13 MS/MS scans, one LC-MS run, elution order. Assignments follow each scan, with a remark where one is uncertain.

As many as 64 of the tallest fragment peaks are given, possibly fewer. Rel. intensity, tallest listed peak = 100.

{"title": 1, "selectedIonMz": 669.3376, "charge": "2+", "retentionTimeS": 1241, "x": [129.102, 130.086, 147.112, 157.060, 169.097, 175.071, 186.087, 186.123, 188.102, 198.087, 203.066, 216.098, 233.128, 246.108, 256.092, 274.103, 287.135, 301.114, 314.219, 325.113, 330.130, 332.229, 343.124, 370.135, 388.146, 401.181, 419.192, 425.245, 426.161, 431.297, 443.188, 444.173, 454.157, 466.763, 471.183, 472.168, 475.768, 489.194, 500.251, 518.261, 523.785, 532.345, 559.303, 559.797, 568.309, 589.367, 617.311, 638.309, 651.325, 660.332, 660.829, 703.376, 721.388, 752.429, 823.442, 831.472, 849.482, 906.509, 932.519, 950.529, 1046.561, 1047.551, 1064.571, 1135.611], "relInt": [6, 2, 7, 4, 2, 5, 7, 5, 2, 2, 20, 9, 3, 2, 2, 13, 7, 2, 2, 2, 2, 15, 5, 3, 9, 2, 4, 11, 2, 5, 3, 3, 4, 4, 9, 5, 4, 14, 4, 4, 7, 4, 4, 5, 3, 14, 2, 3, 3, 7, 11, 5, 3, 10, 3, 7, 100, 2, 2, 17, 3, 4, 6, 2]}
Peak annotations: 147.112 -> y1, 332.229 -> y2, 431.297 -> y3, 532.345 -> y4, 589.367 -> y5, 752.429 -> y6, 849.482 -> y7, 425.245 -> y7++, 950.529 -> y8, 475.768 -> y8++, 1064.571 -> y9, 1135.611 -> y10, 568.309 -> y10++, 203.066 -> b2, 274.103 -> b3, 388.146 -> b4, 489.194 -> b5, 129.102 -> y1-H2O, 130.086 -> y1-NH3, 314.219 -> y2-H2O, 831.472 -> y7-H2O, 932.519 -> y8-H2O, 466.763 -> y8-H2O++, 1046.561 -> y9-H2O, 1047.551 -> y9-NH3, 523.785 -> y9-H2O++, 559.303 -> y10-H2O++, 559.797 -> y10-NH3++, 617.311 -> y11-NH3++, 256.092 -> b3-H2O, 370.135 -> b4-H2O, 471.183 -> b5-H2O, 472.168 -> b5-NH3, 175.071 -> a2, 246.108 -> a3, 660.332 -> p-H2O++, 660.829 -> p-NH3++, 186.087 -> int AN, 188.102 -> int NT-CO, 198.087 -> int NT-H2O, 216.098 -> int NT, 287.135 -> int ANT, 301.114 -> int DAN, 419.192 -> int TPYG, 518.261 -> int PYGTV, 703.376 -> int PYGTVK[Carbamidomethyl]
Sequence: SDANTPYGTVK[Carbamidomethyl]K [highly likely]
Mods: carbamidomethylation on K11 | Chemical formula: C57H92N16O21 | Observed mass: 1336.661 Da

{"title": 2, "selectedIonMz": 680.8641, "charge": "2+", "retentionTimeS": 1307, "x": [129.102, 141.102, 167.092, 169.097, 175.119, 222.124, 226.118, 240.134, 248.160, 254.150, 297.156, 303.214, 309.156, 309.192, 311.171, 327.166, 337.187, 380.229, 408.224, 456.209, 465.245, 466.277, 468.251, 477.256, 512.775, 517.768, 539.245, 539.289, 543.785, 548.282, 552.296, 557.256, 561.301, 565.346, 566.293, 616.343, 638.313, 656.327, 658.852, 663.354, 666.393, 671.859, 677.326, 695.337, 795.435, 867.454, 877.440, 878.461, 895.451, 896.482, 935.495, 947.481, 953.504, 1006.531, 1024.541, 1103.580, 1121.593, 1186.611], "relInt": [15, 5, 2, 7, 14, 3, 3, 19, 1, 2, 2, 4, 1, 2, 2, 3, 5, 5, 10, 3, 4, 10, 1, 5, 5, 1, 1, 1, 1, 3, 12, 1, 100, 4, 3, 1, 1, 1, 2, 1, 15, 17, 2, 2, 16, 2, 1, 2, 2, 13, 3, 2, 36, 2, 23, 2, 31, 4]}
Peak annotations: 175.119 -> y1, 303.214 -> y2, 466.277 -> y3, 565.346 -> y4, 666.393 -> y5, 795.435 -> y6, 896.482 -> y7, 953.504 -> y8, 477.256 -> y8++, 1024.541 -> y9, 512.775 -> y9++, 1121.593 -> y10, 561.301 -> y10++, 240.134 -> b2, 337.187 -> b3, 408.224 -> b4, 465.245 -> b5, 566.293 -> b6, 695.337 -> b7, 895.451 -> b9, 1186.611 -> b11, 935.495 -> y8-H2O, 468.251 -> y8-H2O++, 1006.531 -> y9-H2O, 1103.580 -> y10-H2O, 552.296 -> y10-H2O++, 616.343 -> y11-H2O++, 222.124 -> b2-H2O, 548.282 -> b6-H2O, 677.326 -> b7-H2O, 877.440 -> b9-H2O, 309.192 -> a3, 380.229 -> a4, 867.454 -> a9, 671.859 -> p-H2O++, 141.102 -> int PA-CO, 169.097 -> int PA, 226.118 -> int PAG, 327.166 -> int PAGT, 456.209 -> int PAGTE, 557.256 -> int PAGTET
Sequence: [Glu->pyro-Glu]-EKPAGTETVYKR [more likely than not]
Observed mass: 1359.714 Da

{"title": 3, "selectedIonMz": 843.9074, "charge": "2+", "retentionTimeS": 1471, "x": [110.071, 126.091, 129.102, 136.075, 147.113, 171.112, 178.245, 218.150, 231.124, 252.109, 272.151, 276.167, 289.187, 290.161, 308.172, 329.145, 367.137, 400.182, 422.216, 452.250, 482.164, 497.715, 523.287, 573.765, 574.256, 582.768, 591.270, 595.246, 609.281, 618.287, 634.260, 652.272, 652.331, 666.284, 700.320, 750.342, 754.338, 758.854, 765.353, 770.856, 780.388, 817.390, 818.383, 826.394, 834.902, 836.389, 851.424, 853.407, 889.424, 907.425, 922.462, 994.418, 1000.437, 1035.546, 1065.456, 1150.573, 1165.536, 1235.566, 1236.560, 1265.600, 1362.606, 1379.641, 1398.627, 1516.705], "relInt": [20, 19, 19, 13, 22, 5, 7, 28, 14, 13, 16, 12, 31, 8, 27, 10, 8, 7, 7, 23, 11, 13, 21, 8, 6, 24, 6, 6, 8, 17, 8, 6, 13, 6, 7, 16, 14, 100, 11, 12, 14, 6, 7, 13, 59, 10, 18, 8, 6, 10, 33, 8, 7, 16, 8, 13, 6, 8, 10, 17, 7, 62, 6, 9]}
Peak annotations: 147.113 -> y1, 218.150 -> y2, 289.187 -> y3, 452.250 -> y4, 523.287 -> y5, 652.331 -> y6, 780.388 -> y7, 851.424 -> y8, 922.462 -> y9, 1035.546 -> y10, 652.272 -> b5, 765.353 -> b6, 836.389 -> b7, 907.425 -> b8, 582.768 -> b10++, 1235.566 -> b11, 618.287 -> b11++, 1398.627 -> b12, 770.856 -> b14++, 634.260 -> b5-H2O, 818.383 -> b7-H2O, 889.424 -> b8-H2O, 573.765 -> b10-H2O++, 574.256 -> b10-NH3++, 609.281 -> b11-H2O++, 129.102 -> a1, 834.902 -> p-H2O++, 252.109 -> int HN, 329.145 -> int AQE, 367.137 -> int HND, 400.182 -> int AAQE, 110.071 -> H immonium, 136.075 -> Y immonium, 1236.560 -> b11 isotope
Sequence: [Formyl]-KHNDEIAAQEAYAAK [about even]
Observed mass: 1685.800 Da

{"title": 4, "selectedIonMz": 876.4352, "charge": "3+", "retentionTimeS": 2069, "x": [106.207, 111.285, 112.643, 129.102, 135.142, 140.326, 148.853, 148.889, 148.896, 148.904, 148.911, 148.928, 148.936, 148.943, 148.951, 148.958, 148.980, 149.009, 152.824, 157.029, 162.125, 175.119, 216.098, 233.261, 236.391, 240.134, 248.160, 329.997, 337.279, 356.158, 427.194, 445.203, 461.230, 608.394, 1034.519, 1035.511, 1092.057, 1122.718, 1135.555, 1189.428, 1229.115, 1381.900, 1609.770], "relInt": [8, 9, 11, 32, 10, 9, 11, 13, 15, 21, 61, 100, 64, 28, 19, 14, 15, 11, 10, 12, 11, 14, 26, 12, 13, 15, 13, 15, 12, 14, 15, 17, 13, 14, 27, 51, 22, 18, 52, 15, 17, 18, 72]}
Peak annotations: 248.160 -> y2, 1135.555 -> y12, 1609.770 -> y16, 1035.511 -> y20++, 1092.057 -> y21++, 445.203 -> b5, 129.102 -> y1-H2O, 356.158 -> b4-H2O, 427.194 -> b5-H2O, 216.098 -> int TGG
Sequence: GTNTAIGFQKPM[Dioxidation]TITGGGTLNAESTK [less likely]
Observed mass: 2626.284 Da

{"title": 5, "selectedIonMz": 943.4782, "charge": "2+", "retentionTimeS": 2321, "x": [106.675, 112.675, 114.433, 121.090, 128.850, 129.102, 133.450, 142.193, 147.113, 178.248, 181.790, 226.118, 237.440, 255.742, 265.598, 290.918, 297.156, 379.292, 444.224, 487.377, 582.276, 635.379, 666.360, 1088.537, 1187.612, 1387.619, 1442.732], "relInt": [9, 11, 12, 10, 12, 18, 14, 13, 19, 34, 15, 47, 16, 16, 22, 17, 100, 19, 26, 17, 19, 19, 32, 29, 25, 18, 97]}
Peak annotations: 1088.537 -> y11, 1187.612 -> y12, 1442.732 -> y15, 226.118 -> b2, 297.156 -> b3, 444.224 -> b4
Sequence: [Delta:H(2)C(2)]-AQAFPSAVSANGNVVTGNR [about even]
Observed mass: 1884.942 Da

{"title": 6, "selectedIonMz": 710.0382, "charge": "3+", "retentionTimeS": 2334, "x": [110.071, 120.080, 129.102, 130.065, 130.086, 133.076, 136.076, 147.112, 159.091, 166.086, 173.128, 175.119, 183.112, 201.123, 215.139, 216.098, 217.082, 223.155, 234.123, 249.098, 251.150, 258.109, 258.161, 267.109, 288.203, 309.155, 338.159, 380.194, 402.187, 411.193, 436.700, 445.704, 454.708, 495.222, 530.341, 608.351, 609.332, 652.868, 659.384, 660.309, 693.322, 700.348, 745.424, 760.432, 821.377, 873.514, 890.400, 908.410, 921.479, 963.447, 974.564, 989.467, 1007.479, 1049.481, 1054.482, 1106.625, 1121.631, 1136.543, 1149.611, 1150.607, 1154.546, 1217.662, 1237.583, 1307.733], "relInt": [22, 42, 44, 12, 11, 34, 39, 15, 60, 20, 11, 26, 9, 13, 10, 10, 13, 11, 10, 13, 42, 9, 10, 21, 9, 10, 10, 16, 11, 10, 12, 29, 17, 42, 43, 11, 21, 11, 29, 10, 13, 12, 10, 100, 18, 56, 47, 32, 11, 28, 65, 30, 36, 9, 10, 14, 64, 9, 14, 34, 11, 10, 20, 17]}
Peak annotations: 175.119 -> y1, 288.203 -> y2, 530.341 -> y4, 659.384 -> y5, 760.432 -> y6, 873.514 -> y7, 974.564 -> y8, 1121.631 -> y9, 1307.733 -> y11, 251.150 -> b2, 380.194 -> b3, 495.222 -> b4, 693.322 -> b6, 821.377 -> b7, 411.193 -> b7++, 908.410 -> b8, 454.708 -> b8++, 1007.479 -> b9, 1154.546 -> b10, 338.159 -> b6-H2O++, 402.187 -> b7-H2O++, 890.400 -> b8-H2O, 445.704 -> b8-H2O++, 989.467 -> b9-H2O, 1136.543 -> b10-H2O, 1237.583 -> b11-H2O, 223.155 -> a2, 215.139 -> int TL, 216.098 -> int QS, 249.098 -> int HE-H2O, 267.109 -> int HE, 110.071 -> H immonium, 120.080 -> F immonium
Sequence: LHEDPTQSVFTLTEGK[Carbamidomethyl]LR [more likely than not]
Observed mass: 2127.093 Da

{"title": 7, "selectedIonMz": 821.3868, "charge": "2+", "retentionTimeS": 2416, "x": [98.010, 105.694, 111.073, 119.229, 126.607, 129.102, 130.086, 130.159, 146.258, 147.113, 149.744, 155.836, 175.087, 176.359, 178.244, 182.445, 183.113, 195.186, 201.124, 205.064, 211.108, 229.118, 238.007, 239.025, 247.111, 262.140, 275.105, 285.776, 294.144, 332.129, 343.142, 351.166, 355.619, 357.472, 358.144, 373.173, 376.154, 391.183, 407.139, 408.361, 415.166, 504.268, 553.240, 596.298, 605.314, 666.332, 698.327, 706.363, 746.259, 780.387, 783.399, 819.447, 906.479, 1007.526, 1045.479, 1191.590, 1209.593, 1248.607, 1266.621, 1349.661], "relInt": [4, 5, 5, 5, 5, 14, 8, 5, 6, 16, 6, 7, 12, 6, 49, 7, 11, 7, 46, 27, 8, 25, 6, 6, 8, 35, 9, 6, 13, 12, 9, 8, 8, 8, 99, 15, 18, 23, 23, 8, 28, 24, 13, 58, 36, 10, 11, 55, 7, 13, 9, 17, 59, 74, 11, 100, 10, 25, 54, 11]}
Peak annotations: 147.113 -> y1, 262.140 -> y2, 391.183 -> y3, 504.268 -> y4, 605.314 -> y5, 706.363 -> y6, 819.447 -> y7, 906.479 -> y8, 229.118 -> b2, 129.102 -> y1-H2O, 130.086 -> y1-NH3, 373.173 -> y3-H2O, 211.108 -> b2-H2O, 201.124 -> a2
Sequence: EVMGWMSLTTLEDK with an M+2 precursor [highly likely]
Mods: none | Chemical formula: C71H114N16O24S2 | Observed mass: 1640.759 Da (M+2 peak)

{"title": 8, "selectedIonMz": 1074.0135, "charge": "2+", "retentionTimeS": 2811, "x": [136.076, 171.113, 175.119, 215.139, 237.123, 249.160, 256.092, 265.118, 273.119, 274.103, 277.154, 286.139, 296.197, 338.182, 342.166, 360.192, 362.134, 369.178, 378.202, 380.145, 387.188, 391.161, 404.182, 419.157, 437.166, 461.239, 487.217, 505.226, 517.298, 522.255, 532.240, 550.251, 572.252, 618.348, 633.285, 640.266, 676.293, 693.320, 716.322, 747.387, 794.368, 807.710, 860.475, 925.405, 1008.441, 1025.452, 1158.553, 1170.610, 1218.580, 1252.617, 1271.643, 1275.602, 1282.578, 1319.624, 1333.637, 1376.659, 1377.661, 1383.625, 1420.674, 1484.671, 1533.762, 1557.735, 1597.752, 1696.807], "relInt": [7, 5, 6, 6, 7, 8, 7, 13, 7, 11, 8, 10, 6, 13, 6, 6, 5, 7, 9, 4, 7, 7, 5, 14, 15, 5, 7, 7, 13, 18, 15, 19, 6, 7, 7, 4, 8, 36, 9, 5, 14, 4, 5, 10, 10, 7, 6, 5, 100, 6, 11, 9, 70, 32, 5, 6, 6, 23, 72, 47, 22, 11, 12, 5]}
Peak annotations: 175.119 -> y1, 338.182 -> y2, 693.320 -> y5, 794.368 -> y6, 925.405 -> y7, 1282.578 -> y10, 1383.625 -> y11, 1484.671 -> y12, 1597.752 -> y13, 171.113 -> b2, 286.139 -> b3, 387.188 -> b4, 550.251 -> b5, 676.293 -> y5-NH3, 1008.441 -> y8-CH4SO, 1218.580 -> y10-CH4SO, 633.285 -> y10-NH3++, 1319.624 -> y11-CH4SO, 1420.674 -> y12-CH4SO, 1533.762 -> y13-CH4SO, 369.178 -> b4-H2O, 532.240 -> b5-H2O, 522.255 -> a5, 215.139 -> int IT, 237.123 -> int TY-CO, 249.160 -> int YI-CO, 256.092 -> int GDT-H2O, 265.118 -> int TY, 274.103 -> int GDT, 277.154 -> int YI, 360.192 -> int TYI-H2O, 362.134 -> int DTY-H2O, 378.202 -> int TYI, 380.145 -> int DTY, 437.166 -> int GDTY, 136.076 -> Y immonium
Sequence: IGDTYITTPIM[Oxidation]MTPEEYR [highly likely]
Mods: oxidation on M11 | Chemical formula: C94H147N21O32S2 | Observed mass: 2146.012 Da

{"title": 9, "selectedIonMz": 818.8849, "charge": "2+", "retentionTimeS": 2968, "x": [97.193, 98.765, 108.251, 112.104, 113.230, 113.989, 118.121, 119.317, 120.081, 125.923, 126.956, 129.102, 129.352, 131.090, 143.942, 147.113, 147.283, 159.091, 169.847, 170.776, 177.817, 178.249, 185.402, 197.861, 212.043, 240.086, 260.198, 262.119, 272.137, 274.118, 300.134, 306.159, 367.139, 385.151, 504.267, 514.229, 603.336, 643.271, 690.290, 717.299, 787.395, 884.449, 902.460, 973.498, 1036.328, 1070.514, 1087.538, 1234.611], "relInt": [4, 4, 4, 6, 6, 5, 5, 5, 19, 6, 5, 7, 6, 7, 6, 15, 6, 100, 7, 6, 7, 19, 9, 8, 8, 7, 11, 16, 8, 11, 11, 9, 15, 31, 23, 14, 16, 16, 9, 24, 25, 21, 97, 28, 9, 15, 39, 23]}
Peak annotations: 147.113 -> y1, 260.198 -> y2, 504.267 -> y4, 603.336 -> y5, 902.460 -> y7, 973.498 -> y8, 1087.538 -> y9, 1234.611 -> y10, 129.102 -> y1-H2O, 787.395 -> y6-H2O, 884.449 -> y7-H2O, 1070.514 -> y9-NH3, 385.151 -> b3-H2O, 717.299 -> b6-H2O, 262.119 -> int FN, 274.118 -> int SW, 300.134 -> int PW[Oxidation], 514.229 -> int PW[Oxidation]VD, 643.271 -> int PW[Oxidation]VDE, 120.081 -> F immonium, 159.091 -> W immonium
Sequence: ESWFNAPW[Oxidation]VDELK [more likely than not] / ESWFNAP[Oxidation]WVDELK [less likely]
The fragments leave the site open.
Observed mass: 1635.755 Da

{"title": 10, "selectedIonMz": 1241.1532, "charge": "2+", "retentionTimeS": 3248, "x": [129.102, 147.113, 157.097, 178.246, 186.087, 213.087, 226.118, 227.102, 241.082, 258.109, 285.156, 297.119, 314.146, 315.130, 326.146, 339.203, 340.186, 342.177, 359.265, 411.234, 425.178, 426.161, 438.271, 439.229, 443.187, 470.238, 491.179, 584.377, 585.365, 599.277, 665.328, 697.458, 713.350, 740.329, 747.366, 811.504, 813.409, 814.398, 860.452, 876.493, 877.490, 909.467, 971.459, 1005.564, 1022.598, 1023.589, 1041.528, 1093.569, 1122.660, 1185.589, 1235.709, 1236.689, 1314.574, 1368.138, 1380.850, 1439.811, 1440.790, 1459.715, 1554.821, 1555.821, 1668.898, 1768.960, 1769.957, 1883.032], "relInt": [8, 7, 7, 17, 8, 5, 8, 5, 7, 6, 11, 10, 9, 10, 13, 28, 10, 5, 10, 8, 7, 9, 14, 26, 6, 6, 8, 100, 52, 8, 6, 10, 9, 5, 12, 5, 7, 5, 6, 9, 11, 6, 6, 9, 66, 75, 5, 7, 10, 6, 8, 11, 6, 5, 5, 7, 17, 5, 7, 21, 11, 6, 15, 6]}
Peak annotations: 147.113 -> y1, 359.265 -> y3, 584.377 -> y5, 697.458 -> y6, 811.504 -> y7, 1023.589 -> y9, 1122.660 -> y10, 1236.689 -> y11, 1440.790 -> y13, 1555.821 -> y14, 1668.898 -> y15, 1769.957 -> y16, 1883.032 -> y17, 157.097 -> b2, 285.156 -> b3, 342.177 -> b4, 470.238 -> b5, 599.277 -> b6, 813.409 -> b8, 1041.528 -> b10, 909.467 -> b9-NH3, 129.102 -> a2, 186.087 -> int QG, 213.087 -> int PN[Deamidated], 226.118 -> int PQ, 258.109 -> int QE, 297.119 -> int GQE-H2O, 314.146 -> int QGQ, 315.130 -> int GQE, 339.203 -> int IPQ, 438.271 -> int PQLV, 443.187 -> int QGQE, 665.328 -> int PN[Deamidated]NIPQ
Sequence: GVQGQEITLDGFNVPN[Deamidated]NIPQLVK [about even] / GVQGQEITLDGFN[Deamidated]VPNNIPQLVK [less likely]
The fragments leave the site open.
Observed mass: 2480.292 Da

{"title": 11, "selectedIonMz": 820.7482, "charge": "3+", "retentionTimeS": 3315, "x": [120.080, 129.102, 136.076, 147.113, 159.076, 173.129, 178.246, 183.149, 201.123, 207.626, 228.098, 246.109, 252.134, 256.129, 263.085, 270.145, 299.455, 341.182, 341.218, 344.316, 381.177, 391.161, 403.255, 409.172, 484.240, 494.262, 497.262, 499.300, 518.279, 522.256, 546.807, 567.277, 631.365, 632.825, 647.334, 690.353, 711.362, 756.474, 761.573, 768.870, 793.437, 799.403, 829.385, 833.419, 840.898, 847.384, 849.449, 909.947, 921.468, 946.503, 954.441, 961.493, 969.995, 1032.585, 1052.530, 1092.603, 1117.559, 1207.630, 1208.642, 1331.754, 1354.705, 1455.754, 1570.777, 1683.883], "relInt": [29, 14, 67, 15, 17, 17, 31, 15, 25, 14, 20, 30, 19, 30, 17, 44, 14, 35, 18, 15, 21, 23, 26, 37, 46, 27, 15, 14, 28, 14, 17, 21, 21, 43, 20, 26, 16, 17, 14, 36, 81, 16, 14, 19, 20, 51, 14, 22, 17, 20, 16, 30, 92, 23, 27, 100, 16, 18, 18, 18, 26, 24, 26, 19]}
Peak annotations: 147.113 -> y1, 403.255 -> y3, 518.279 -> y4, 631.365 -> y5, 1092.603 -> y9, 546.807 -> y9++, 1207.630 -> y10, 1354.705 -> y11, 1455.754 -> y12, 1570.777 -> y13, 921.468 -> y16++, 969.995 -> y17++, 201.123 -> b2, 522.256 -> b5, 129.102 -> y1-H2O, 270.145 -> b3-H2O, 341.182 -> b4-H2O, 173.129 -> a2, 494.262 -> a5, 159.076 -> int SA, 228.098 -> int SSA-H2O, 246.109 -> int SSA, 256.129 -> int PGT, 409.172 -> int SSAY, 484.240 -> int PGTLD, 690.353 -> int PNHILD, 120.080 -> F immonium, 136.076 -> Y immonium, 1208.642 -> y10 isotope
Sequence: ISSAYPGTLDTFDPNHILDE[Methyl]IK [highly likely]
Mods: methylation on E20 | Chemical formula: C111H170N26O37 | Observed mass: 2459.223 Da

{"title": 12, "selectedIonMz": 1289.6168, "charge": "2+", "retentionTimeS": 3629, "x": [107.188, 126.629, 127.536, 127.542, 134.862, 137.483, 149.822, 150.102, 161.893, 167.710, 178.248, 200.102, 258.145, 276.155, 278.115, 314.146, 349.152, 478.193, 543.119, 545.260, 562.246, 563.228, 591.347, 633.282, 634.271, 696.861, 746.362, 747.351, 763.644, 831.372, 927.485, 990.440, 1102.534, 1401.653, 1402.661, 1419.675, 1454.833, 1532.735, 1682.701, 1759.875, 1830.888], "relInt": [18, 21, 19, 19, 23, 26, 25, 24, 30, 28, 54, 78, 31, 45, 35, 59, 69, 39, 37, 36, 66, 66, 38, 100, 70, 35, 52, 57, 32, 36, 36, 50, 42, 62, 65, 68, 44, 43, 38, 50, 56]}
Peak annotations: 276.155 -> y2, 562.246 -> y5, 633.282 -> y6, 746.362 -> y7, 990.440 -> y9, 1419.675 -> y13, 1532.735 -> y14, 1759.875 -> y16, 1830.888 -> y17, 200.102 -> b2, 314.146 -> b3, 258.145 -> y2-H2O, 1401.653 -> y13-H2O, 278.115 -> int NY, 349.152 -> int NYA, 478.193 -> int NYAE, 1402.661 -> y13-H2O isotope
Sequence: AQNYAEAANLLQSTLDQ[Deamidated]LAGNDEK [about even] / AQNYAEAANLLQSTLDQLAGN[Deamidated]DEK [less likely] / AQNYAEAANLLQ[Deamidated]STLDQLAGNDEK [less likely]
The fragments leave the site open.
Observed mass: 2577.219 Da

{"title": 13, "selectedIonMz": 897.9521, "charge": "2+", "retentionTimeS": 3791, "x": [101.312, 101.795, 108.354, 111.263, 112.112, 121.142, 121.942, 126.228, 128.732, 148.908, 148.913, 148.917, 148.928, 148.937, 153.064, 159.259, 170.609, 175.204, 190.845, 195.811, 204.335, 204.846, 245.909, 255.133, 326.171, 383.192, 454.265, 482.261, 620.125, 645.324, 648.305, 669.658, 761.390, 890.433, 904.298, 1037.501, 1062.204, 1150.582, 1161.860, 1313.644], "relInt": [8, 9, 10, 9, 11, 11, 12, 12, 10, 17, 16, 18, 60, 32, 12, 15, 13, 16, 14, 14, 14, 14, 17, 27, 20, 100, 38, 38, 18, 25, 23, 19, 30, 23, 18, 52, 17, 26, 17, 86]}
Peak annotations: 648.305 -> y6, 761.390 -> y7, 890.433 -> y8, 1037.501 -> y9, 1150.582 -> y10, 1313.644 -> y11, 255.133 -> b2, 326.171 -> b3, 383.192 -> b4, 482.261 -> b5, 645.324 -> b6, 112.112 -> a1, 454.265 -> a5
Sequence: [Delta:H(2)C(2)]-LDAGVYLFELASSNNR [highly likely]
Mods: an acetaldehyde adduct on the N-terminus | Observed mass: 1793.890 Da

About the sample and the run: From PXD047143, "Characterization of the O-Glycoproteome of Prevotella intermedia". The sample was prepared from Prevotella intermedia ATCC 25611 = DSM 20706. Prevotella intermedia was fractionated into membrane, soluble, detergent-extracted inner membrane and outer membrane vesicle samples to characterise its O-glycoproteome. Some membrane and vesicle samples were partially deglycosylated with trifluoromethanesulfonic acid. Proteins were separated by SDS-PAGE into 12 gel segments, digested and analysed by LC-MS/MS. Sample conditions: strain: ATCC 25611. Digested with trypsin. Instrument: Orbitrap Fusion Lumos.